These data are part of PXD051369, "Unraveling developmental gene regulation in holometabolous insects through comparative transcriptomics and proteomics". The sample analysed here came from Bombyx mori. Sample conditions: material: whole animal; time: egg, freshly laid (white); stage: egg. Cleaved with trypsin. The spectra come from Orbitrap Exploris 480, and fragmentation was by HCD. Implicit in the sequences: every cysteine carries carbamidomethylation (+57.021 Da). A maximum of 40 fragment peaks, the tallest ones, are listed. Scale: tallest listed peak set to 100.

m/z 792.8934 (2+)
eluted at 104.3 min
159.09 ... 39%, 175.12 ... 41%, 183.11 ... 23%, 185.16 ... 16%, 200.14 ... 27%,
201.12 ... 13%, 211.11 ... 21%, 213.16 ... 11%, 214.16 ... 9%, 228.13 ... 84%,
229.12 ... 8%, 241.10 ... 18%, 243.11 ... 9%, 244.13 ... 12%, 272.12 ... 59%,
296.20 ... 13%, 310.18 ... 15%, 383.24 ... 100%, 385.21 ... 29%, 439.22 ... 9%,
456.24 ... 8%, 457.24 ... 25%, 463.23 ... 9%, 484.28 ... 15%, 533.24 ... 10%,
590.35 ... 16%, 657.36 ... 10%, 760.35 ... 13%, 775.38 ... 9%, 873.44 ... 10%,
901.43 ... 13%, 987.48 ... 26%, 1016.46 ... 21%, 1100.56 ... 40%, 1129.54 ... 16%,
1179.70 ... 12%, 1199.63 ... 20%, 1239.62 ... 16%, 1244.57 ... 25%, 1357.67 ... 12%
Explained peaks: 228.13 (b2); 200.14 (a2); 457.24 (y3); 1244.57 (y10); 1016.46 (y8); 211.11 (b2-NH3); 1129.54 (y9); 310.18 (y2); 901.43 (y7); 1357.67 (y11); 657.36 (y5); 439.22 (b4-NH3); 456.24 (b4)
Putative peptide: LNLDLDEDSIFYK
Reliability: confident, 99%
PTMs: none; Molecular formula: C72H109N15O25; Calculated monoisotopic mass: 1583.7719 Da; Explained intensity: 33%; Precursor neutral mass: 1583.772 Da; Order taken from the database: L1-N2, E7-D8, S9-I10, Y12-K13